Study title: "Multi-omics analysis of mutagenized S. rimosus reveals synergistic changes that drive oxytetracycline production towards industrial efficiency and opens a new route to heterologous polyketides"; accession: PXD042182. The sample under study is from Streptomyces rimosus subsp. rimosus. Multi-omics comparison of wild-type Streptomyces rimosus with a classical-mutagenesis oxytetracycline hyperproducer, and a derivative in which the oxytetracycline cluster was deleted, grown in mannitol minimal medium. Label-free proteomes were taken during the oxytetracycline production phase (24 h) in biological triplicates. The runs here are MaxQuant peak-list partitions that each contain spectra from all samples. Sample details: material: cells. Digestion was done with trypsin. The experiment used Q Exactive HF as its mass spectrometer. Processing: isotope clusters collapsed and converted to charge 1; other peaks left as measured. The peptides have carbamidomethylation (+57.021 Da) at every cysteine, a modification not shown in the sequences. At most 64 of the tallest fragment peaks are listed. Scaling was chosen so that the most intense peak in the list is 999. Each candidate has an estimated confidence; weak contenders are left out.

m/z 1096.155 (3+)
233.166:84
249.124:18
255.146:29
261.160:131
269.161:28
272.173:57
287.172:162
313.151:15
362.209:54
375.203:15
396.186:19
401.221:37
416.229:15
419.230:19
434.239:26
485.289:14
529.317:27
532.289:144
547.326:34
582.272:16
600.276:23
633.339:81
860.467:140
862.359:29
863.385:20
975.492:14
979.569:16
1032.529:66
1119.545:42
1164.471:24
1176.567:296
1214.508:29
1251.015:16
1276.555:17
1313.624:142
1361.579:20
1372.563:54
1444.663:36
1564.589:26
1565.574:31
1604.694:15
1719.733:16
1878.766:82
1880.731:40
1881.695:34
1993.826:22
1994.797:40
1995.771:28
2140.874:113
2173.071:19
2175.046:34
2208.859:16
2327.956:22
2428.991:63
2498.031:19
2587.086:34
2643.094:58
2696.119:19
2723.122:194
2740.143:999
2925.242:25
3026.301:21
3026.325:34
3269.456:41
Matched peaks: 2740.143 y24 | 1176.567 y11 | 2723.122 y24-NH3 | 287.172 int. TGK | 532.289 y4 | 1313.624 y12 | 860.467 y7 | 261.160 b2 | 2140.874 y18 | 233.166 a2 | 1878.766 y16 | 633.339 y5 | 2643.094 y23 | 272.173 y2 | 362.209 b3 | 1119.545 y10 | 401.221 b4-H2O | 1444.663 y13 | 547.326 b5 | 1214.508 y20^2 | 255.146 y2-NH3 | 269.161 int. TGK-H2O | 529.317 b5-H2O | 434.239 int. FTGK | 2925.242 y26 | 600.276 int. PGSATW | 1993.826 y17 | 3026.301 y27 | 1361.579 y24-H2O^2 | 419.230 b4 | 249.124 int. FT | 1604.694 y14 | 313.151 int. PGSA | 975.492 y8
Rank 1: LFTGKPGSATWFDCNCMHGSGDNITPYPR
Conf.: 0.99
Monoisotopic mass: 3285.4430 Da; Intensity explained: 79%; Bonds covered: 19 of 28; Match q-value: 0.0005; Neutral mass: 3285.443 Da; Residues whose order the peaks leave open: L1-F2, G7-A9, T10-W11, C14-N15, S20-G21, N23-I24, P26-Y27, P28-R29